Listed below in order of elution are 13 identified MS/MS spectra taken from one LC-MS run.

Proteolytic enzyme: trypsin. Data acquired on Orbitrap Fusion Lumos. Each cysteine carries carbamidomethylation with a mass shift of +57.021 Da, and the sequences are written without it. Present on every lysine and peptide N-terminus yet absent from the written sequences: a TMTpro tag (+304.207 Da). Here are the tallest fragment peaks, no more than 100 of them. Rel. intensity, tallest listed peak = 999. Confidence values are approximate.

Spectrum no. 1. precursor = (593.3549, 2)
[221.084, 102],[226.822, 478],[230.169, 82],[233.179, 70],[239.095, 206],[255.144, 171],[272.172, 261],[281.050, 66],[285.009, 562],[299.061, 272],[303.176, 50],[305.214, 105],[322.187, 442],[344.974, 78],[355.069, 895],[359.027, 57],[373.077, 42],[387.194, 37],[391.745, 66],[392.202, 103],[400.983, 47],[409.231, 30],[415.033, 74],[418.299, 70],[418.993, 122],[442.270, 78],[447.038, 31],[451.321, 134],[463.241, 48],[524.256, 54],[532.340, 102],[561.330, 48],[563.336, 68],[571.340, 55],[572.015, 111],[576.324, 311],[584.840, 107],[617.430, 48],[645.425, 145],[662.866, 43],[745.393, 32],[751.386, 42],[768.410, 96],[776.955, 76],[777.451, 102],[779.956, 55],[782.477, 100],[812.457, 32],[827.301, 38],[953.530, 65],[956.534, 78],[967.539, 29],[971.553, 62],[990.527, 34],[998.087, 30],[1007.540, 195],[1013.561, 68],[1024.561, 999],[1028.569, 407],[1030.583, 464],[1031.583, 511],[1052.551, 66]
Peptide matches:
1. INLHTQR (confidence 0.90)
PTMs: only the fixed ones; Theoretical neutral mass: 1184.6950 Da; Backbone bonds with an ion: 5 of 6; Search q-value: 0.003; Residues the ladder does not order: Q6-R7
What each peak is:
- 645.425: b3
- 584.840: p-NH3^2
- 305.214: cleaved tag
- 532.340: b2
- 782.477: b4
- 768.410: y6
- 442.270: b5^2
- 418.299: b1
- 391.745: b4^2
- 524.256: y4-NH3
- 303.176: y2
- 617.430: a3
- 751.386: y6-NH3
- 387.194: y3-NH3

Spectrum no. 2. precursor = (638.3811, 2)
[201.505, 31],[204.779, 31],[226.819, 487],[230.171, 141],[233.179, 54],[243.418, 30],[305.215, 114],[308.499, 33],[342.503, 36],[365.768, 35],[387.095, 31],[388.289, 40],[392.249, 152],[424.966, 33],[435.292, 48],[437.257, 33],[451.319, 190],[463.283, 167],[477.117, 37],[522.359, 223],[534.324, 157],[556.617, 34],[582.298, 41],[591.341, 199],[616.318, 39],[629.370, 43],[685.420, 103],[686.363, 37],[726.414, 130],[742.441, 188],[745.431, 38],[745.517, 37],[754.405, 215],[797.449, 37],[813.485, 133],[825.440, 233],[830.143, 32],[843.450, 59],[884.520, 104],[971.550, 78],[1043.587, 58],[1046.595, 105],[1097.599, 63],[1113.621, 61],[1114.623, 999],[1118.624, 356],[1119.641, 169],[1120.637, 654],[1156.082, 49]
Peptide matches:
1. SAAGYAK (confidence 0.99)
PTMs: only the fixed ones; Theoretical neutral mass: 1274.7480 Da; Backbone bonds with an ion: 6 of 6; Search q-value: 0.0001; Residues the ladder does not order: none
What each peak is:
- 825.440: b6
- 522.359: y2
- 754.405: b5
- 591.341: b4
- 451.319: y1
- 742.441: y4
- 463.283: b2
- 534.324: b3
- 392.249: b1
- 813.485: y5
- 726.414: a5
- 305.215: cleaved tag
- 884.520: y6
- 685.420: y3
- 435.292: a2
- 629.370: p-H2O^2
- 797.449: a6

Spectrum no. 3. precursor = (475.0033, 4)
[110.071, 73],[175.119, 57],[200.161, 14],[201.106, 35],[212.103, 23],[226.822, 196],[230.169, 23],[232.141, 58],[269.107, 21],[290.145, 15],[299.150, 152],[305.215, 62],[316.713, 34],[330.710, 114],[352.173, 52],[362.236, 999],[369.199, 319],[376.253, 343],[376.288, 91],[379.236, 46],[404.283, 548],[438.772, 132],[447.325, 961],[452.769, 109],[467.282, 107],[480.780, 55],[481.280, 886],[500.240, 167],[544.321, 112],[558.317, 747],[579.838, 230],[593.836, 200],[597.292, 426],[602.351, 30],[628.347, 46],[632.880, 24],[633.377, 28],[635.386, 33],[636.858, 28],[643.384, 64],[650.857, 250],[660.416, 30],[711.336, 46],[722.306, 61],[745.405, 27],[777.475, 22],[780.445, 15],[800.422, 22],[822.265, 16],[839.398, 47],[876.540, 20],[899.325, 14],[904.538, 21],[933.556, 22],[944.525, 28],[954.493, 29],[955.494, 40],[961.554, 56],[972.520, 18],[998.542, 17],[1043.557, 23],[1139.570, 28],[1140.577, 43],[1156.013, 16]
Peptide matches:
1. RAGAPFGPGANPMHGR (confidence 0.98)
PTMs: only the fixed ones; Theoretical neutral mass: 1895.9862 Da; Backbone bonds with an ion: 12 of 15; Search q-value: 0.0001; Residues the ladder does not order: R1-A4
What each peak is:
- 481.280: b7^2
- 558.317: b9^2
- 597.292: y5
- 369.199: y3
- 650.857: b11^2
- 593.836: b10^2
- 500.240: y4
- 299.150: y5^2
- 330.710: b4^2
- 452.769: b6^2
- 110.071: Imm-H
- 643.384: b4-NH3
- 305.215: cleaved tag
- 232.141: y2
- 175.119: y1
- 961.554: b7
- 352.173: y3-NH3
- 839.398: y8
- 379.236: b5^2
- 711.336: y6
- 660.416: b4
- 944.525: b7-NH3
- 212.103: internal NP
- 933.556: a7
- 269.107: internal MH
- 904.538: b6
- 876.540: a6

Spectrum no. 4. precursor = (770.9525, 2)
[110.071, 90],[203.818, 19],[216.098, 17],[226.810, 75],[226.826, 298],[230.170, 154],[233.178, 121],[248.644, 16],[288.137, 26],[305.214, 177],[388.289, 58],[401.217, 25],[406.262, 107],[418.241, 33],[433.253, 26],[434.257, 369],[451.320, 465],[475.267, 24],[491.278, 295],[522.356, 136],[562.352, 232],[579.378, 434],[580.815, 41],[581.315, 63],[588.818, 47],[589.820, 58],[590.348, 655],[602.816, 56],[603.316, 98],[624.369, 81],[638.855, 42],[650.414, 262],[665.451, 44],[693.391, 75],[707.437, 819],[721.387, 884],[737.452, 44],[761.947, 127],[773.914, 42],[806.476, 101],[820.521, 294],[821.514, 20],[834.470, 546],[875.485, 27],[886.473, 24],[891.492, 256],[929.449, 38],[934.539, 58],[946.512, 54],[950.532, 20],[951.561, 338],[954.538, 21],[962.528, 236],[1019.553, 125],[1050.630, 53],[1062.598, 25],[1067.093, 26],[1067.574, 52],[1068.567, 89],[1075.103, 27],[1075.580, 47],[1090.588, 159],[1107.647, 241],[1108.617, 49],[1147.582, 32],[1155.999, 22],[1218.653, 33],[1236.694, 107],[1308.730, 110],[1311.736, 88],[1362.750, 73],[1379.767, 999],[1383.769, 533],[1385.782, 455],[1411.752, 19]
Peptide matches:
1. EGVMIGAGAK (confidence 0.99)
PTMs: only the fixed ones; Theoretical neutral mass: 1539.8940 Da; Backbone bonds with an ion: 9 of 9; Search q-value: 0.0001; Residues the ladder does not order: none
What each peak is:
- 721.387: b4
- 707.437: y5
- 590.348: b3
- 834.470: b5
- 451.320: y1
- 579.378: y3
- 434.257: b1
- 951.561: y7
- 491.278: b2
- 820.521: y6
- 650.414: y4
- 891.492: b6
- 1107.647: y9
- 962.528: b7
- 562.352: a3
- 305.214: cleaved tag
- 1090.588: b9
- 522.356: y2
- 761.947: p-H2O^2
- 1019.553: b8
- 406.262: a1
- 806.476: a5
- 693.391: a4
- 934.539: y7-NH3
- 1050.630: y8
- 288.137: internal GVM
- 1062.598: a9

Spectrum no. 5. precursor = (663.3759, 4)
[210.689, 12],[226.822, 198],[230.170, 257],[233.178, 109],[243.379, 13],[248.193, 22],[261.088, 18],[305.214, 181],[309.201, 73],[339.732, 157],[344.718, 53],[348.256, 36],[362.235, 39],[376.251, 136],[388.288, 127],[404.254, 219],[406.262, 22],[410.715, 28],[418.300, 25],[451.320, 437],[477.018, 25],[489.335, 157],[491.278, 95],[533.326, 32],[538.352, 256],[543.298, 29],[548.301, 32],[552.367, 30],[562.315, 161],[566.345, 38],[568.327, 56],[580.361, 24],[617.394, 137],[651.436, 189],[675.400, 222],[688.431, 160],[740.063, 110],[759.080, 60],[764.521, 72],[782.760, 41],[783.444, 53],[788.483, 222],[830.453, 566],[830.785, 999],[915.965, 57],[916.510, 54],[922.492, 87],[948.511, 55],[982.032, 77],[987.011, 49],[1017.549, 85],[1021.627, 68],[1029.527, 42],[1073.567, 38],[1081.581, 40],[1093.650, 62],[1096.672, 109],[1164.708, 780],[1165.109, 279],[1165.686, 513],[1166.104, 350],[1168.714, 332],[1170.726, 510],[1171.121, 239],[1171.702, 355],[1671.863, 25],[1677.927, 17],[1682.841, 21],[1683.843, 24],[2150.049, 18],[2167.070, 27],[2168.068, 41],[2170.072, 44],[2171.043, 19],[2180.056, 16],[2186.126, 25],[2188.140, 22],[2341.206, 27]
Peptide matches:
1. ALQAMEANKYDEARK (confidence 0.99)
PTMs: only the fixed ones; Theoretical neutral mass: 2649.4730 Da; Backbone bonds with an ion: 10 of 14; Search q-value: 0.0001; Residues the ladder does not order: A7-K9, Y10-D11, A13-R14
What each peak is:
- 451.320: y1
- 404.254: y4^2
- 226.822: y3^3
- 305.214: cleaved tag
- 688.431: b4
- 489.335: b2
- 339.732: y3^2
- 617.394: b3
- 376.251: b1
- 922.492: b11^2
- 1017.549: y12^2
- 982.032: y11^2
- 759.080: y14^3
- 568.327: y9^3
- 948.511: b6
- 916.510: y10^2
- 783.444: b9^2
- 987.011: b12^2
- 1081.581: y13^2
- 348.256: a1
- 543.298: y6^2
Another precursor seems to contribute: GEALLSK [z=2] - b2 491.278, y2 538.352, b3 562.315, y3 651.436, b4 675.400, y4 764.521, b5 788.483

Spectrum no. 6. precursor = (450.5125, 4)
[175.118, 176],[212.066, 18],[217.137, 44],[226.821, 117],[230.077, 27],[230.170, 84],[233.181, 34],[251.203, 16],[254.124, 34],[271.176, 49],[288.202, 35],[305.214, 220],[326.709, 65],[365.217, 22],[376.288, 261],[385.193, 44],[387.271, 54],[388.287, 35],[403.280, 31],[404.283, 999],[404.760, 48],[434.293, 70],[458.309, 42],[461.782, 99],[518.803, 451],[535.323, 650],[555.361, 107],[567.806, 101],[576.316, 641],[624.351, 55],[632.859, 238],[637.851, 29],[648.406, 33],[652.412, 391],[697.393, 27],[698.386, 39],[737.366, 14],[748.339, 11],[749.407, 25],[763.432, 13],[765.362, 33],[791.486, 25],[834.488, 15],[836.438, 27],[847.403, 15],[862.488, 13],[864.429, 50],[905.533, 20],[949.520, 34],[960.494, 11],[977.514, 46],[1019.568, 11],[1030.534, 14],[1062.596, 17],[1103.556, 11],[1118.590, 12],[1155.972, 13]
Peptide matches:
1. VMIDNNRPPAVLR (confidence 0.99)
PTMs: only the fixed ones; Theoretical neutral mass: 1798.0208 Da; Backbone bonds with an ion: 12 of 12; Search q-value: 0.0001; Residues the ladder does not order: none
What each peak is:
- 404.283: b1
- 535.323: b2
- 576.316: y10^2
- 518.803: y9^2
- 652.412: y6
- 376.288: a1
- 632.859: y11^2
- 305.214: cleaved tag
- 175.118: y1
- 555.361: y5
- 567.806: y10-NH3^2
- 461.782: y8^2
- 326.709: y6^2
- 624.351: y11-NH3^2
- 387.271: y3
- 271.176: y2-NH3
- 404.760: y7^2
- 385.193: internal NNR
- 458.309: y4
- 288.202: y2
- 648.406: b3
- 230.077: internal DN
- 791.486: y7-NH3
- 365.217: internal PPAV
- 905.533: y8-NH3
- 763.432: b4
- 1019.568: y9-NH3

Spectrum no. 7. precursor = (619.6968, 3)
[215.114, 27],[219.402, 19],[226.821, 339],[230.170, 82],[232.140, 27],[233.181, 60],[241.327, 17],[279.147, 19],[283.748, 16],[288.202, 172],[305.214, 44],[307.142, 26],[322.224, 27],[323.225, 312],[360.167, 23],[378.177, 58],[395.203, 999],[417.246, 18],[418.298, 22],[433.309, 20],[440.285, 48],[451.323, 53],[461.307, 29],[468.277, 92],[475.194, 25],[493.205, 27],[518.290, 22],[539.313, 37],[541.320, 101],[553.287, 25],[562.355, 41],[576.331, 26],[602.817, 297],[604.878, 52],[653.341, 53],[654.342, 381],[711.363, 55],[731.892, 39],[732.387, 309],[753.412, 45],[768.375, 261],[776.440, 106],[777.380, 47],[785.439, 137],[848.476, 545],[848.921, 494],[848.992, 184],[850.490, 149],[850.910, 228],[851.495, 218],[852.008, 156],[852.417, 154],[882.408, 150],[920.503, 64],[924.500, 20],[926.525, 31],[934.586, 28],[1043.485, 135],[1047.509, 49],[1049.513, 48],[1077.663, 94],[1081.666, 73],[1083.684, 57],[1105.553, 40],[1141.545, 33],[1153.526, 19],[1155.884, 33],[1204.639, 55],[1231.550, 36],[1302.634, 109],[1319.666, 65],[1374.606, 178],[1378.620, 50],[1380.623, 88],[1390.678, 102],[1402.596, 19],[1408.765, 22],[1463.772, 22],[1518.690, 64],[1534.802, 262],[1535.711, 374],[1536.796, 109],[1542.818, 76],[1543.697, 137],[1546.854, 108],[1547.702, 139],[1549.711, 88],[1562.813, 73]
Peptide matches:
1. GVTVDKMTELR (confidence 0.90)
PTMs: only the fixed ones; Theoretical neutral mass: 1856.0687 Da; Backbone bonds with an ion: 7 of 10; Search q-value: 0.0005; Residues the ladder does not order: G1-V2, V4-D5, L10-R11
What each peak is:
- 288.202: y2
- 785.439: b9^2
- 776.440: b5
- 541.320: y6^2
- 604.878: b6^2
- 305.214: cleaved tag
- 562.355: b3
- 461.307: b2
- 518.290: y4
- 433.309: a2
- 417.246: y3

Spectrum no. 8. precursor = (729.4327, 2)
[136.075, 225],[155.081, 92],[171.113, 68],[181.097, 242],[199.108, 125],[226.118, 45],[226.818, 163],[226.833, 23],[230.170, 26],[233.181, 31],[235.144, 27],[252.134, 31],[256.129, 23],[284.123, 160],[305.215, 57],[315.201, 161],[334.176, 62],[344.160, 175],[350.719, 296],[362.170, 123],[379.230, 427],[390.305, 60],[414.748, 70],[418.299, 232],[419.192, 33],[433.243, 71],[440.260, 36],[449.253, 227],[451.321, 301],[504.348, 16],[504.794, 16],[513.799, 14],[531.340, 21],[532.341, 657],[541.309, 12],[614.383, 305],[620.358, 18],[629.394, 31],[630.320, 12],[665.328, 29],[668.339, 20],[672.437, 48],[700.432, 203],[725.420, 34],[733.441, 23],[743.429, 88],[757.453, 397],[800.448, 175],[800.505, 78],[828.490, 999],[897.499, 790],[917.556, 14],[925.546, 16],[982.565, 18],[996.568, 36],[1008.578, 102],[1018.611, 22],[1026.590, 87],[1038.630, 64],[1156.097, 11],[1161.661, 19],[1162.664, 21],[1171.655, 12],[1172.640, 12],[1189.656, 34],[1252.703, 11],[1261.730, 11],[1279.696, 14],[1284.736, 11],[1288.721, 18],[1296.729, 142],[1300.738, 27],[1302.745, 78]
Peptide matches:
1. DLSIIATPPAR (confidence 0.90)
PTMs: only the fixed ones; Theoretical neutral mass: 1456.8574 Da; Backbone bonds with an ion: 6 of 10; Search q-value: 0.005; Residues the ladder does not order: I5-A6, P8-R11
What each peak is:
- 1038.630: y10
- 305.215: cleaved tag
- 440.260: y4
- 733.441: b4
- 1018.611: b7
- 620.358: b3
- 925.546: y9
- 917.556: b6
- 541.309: y5
Another precursor seems to contribute: INPAGAPTYVPGEYK [z=3] - y1 451.321, b2 532.341, y2 614.383, b3 629.394, b4 700.432, y3 743.429, b5 757.453, y4 800.448, b6 828.490, y5 897.499, y6 996.568, b8 1026.590, b9 1189.656, b10 1288.721

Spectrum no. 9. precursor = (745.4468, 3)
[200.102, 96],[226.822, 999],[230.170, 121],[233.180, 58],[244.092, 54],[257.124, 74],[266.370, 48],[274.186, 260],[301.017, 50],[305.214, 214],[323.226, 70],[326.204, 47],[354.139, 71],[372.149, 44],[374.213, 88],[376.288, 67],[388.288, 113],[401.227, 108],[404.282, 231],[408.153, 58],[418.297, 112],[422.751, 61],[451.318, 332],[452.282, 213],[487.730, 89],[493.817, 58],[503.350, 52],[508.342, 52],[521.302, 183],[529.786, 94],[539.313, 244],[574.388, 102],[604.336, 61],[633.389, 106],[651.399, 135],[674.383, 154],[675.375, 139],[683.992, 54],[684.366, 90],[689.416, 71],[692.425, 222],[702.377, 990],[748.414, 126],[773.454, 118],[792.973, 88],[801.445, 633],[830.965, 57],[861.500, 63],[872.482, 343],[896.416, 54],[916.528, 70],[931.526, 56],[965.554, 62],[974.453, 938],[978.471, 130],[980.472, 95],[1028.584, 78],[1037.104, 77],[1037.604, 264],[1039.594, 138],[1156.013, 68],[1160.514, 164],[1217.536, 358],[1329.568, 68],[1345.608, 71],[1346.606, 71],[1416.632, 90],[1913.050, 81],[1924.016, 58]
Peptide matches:
1. VVADLYKADAEK (confidence 0.90)
PTMs: only the fixed ones; Theoretical neutral mass: 2233.3140 Da; Backbone bonds with an ion: 7 of 11; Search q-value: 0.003; Residues the ladder does not order: L5-Y6, K7-D9, A10-E11
What each peak is:
- 451.318: y1
- 404.282: b1
- 305.214: cleaved tag
- 651.399: y3
- 748.414: y4-H2O
- 773.454: y8^2
- 633.389: y3-H2O
- 574.388: b3
- 689.416: b4
- 376.288: a1
- 965.554: b6
- 830.965: y9^2
- 503.350: b2
- 326.204: y3^2

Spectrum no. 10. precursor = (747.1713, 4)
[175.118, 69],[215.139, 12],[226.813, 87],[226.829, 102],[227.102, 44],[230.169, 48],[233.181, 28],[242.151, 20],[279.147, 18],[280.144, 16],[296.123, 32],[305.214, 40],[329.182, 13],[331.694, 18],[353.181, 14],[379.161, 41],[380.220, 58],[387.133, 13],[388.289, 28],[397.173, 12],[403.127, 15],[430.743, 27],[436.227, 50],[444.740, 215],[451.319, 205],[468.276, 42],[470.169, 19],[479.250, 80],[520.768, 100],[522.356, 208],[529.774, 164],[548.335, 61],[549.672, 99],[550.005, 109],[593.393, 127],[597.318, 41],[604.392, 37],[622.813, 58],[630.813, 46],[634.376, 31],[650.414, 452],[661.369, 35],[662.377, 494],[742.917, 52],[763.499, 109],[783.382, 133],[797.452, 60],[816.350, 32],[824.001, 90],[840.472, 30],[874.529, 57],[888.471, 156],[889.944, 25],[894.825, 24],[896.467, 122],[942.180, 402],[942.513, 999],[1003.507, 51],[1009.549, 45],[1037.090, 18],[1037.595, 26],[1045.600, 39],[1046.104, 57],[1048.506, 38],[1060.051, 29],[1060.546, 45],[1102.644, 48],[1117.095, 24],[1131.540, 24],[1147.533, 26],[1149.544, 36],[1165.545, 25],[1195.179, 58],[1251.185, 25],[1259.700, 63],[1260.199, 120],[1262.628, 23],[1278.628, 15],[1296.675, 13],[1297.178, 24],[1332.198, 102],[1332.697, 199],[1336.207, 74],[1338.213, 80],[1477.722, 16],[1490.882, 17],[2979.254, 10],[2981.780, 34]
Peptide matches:
1. YEGEIIQSDRPGENILLFKR (confidence 0.90)
PTMs: only the fixed ones; Theoretical neutral mass: 2984.6581 Da; Backbone bonds with an ion: 10 of 19; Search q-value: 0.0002; Residues the ladder does not order: G3-E4, Q7-D9, R10-E13, N14-I15, L17-K19
What each peak is:
- 783.382: b4
- 896.467: b5
- 1260.199: y19^2 13C
- 550.005: y11^3 13C
- 549.672: y11^3
- 824.001: y11^2
- 175.118: y1
- 1259.700: y19^2
- 1195.179: y18^2
- 1046.104: y15^2 13C
- 742.917: p-NH3^4
- 1003.507: b15^2
- 1060.546: b16^2 13C
- 1009.549: b6
- 468.276: b1
- 597.318: b2
- 305.214: cleaved tag
- 1045.600: y15^2
- 604.392: y7^2
- 1060.051: b16^2
- 1037.595: y15-NH3^2 13C
- 889.944: b13^2
- 1251.185: y19-NH3^2
- 1037.090: y15-NH3^2

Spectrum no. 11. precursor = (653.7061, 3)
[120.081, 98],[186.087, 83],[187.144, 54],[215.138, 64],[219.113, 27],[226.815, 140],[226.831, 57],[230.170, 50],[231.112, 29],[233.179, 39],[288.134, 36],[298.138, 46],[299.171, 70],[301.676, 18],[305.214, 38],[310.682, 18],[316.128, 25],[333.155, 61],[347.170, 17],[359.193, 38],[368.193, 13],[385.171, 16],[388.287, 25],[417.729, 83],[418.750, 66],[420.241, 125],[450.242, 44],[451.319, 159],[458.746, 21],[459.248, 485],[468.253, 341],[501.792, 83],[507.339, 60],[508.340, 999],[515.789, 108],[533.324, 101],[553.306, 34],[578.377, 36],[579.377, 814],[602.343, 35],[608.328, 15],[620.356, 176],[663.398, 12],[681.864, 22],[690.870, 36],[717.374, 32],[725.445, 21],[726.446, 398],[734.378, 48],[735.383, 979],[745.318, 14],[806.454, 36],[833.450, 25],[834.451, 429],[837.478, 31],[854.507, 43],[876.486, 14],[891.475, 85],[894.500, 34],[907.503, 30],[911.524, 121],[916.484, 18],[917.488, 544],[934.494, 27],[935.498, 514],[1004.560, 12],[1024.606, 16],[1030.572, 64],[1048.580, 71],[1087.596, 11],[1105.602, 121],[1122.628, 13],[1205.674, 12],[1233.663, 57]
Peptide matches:
1. DLSDVTLGQFAGK (confidence 0.99)
PTMs: only the fixed ones; Theoretical neutral mass: 1958.0970 Da; Backbone bonds with an ion: 12 of 12; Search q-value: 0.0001; Residues the ladder does not order: none
What each peak is:
- 508.340: y2
- 735.383: b4
- 579.377: y3
- 917.488: b6-H2O
- 935.498: b6
- 834.451: b5
- 726.446: y4
- 620.356: b3
- 451.319: y1
- 420.241: b1
- 911.524: y6
- 1105.602: b8
- 533.324: b2
- 120.081: Imm-F
- 186.087: internal GQ
- 1048.580: b7
- 299.171: internal LGQ
- 1030.572: b7-H2O
- 215.138: internal TL
- 333.155: internal GQF
- 1233.663: b9
- 187.144: internal TL-CO
- 854.507: y5
- 305.214: cleaved tag
- 806.454: a5
- 602.343: b3-H2O
- 894.500: y6-NH3
- 717.374: b4-H2O
- 837.478: y5-NH3
- 907.503: a6
- 219.113: internal FA
- 347.170: internal QFA
- 1024.606: y7
- 1205.674: a9
- 1087.596: b8-H2O

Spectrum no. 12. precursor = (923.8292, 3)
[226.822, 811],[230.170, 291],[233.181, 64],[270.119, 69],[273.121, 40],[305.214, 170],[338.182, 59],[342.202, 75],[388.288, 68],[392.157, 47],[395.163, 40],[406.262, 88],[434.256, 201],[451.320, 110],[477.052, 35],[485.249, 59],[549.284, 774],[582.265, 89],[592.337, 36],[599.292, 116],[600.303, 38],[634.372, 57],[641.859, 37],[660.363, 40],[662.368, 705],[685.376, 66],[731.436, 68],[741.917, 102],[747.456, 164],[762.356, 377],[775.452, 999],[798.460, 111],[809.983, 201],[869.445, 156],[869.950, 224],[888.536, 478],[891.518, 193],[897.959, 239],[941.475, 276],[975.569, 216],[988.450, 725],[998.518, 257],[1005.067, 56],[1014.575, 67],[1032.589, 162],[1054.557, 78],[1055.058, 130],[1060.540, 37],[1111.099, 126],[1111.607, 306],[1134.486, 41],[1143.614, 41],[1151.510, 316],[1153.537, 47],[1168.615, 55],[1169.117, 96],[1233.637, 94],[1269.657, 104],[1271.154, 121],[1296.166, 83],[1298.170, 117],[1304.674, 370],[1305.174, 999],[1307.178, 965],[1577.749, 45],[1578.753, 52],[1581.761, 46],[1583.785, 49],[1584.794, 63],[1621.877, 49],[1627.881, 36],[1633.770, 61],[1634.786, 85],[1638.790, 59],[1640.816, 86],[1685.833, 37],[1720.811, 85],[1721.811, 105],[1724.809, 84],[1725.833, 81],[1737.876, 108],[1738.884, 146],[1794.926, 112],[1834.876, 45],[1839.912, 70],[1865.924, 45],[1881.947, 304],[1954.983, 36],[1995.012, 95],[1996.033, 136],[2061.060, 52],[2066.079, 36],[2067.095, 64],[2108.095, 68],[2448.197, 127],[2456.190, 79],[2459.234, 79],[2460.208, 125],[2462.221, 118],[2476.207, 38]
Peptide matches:
1. EDLLISGPGKYPEYNFYR (confidence 0.99)
PTMs: only the fixed ones; Theoretical neutral mass: 2768.4671 Da; Backbone bonds with an ion: 14 of 17; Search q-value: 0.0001; Residues the ladder does not order: P8-K10, P12-E13
What each peak is:
- 775.452: b4
- 549.284: b2
- 988.450: y7
- 662.368: b3
- 888.536: b5
- 762.356: y5
- 1151.510: y8
- 1111.607: y16^2 13C
- 1881.947: y13
- 941.475: y13^2
- 897.959: y12^2
- 869.950: y11^2 13C
- 975.569: b6
- 809.983: b10^2
- 434.256: b1
- 891.518: b11^2
- 305.214: cleaved tag
- 747.456: a4
- 1032.589: b7
- 869.445: y11^2
- 1738.884: y11 13C
- 1055.058: y15^2 13C
- 1111.099: y16^2
- 1298.170: b17^2
- 599.292: y4
- 1794.926: y12
- 1737.876: y11
- 1169.117: y17^2 13C
- 1995.012: y14
- 582.265: y4-NH3
- 406.262: a1
- 1054.557: y15^2
- 342.202: internal DLL
- 2108.095: y15
- 1014.575: b7-H2O
- 485.249: y3
- 338.182: y2
- 634.372: a3
- 1168.615: y17^2
- 1134.486: y8-NH3

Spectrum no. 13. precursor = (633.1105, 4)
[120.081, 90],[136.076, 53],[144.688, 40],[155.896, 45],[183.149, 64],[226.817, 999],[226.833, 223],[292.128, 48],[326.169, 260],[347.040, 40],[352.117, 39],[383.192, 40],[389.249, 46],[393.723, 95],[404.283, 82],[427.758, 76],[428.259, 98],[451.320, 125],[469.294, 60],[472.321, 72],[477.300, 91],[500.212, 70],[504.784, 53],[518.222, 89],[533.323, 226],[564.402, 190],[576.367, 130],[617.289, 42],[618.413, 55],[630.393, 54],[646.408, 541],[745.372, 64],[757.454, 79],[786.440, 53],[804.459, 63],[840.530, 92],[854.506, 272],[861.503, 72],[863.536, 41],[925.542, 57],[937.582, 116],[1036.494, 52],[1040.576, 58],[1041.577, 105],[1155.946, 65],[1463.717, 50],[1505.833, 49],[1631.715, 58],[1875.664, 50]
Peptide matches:
1. TAVIDGFLIDQDPPIQIITR (confidence 0.90)
PTMs: only the fixed ones; Theoretical neutral mass: 2528.4175 Da; Backbone bonds with an ion: 7 of 19; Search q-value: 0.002; Residues the ladder does not order: T1-A2, I4-G6, F7-D12, P14-I15, Q16-I17, I18-R20
What each peak is:
- 576.367: b3
- 937.582: y8
- 840.530: y7
- 477.300: b2
- 120.081: Imm-F
- 861.503: b6
- 469.294: y8^2
- 630.393: y5
- 389.249: y3
Another precursor seems to contribute: VEIPIDAPGIDALLR [z=3] - y4 472.321, b2 533.323, b3 646.408, y7 757.454, y8 854.506, y9 925.542, y10 1040.576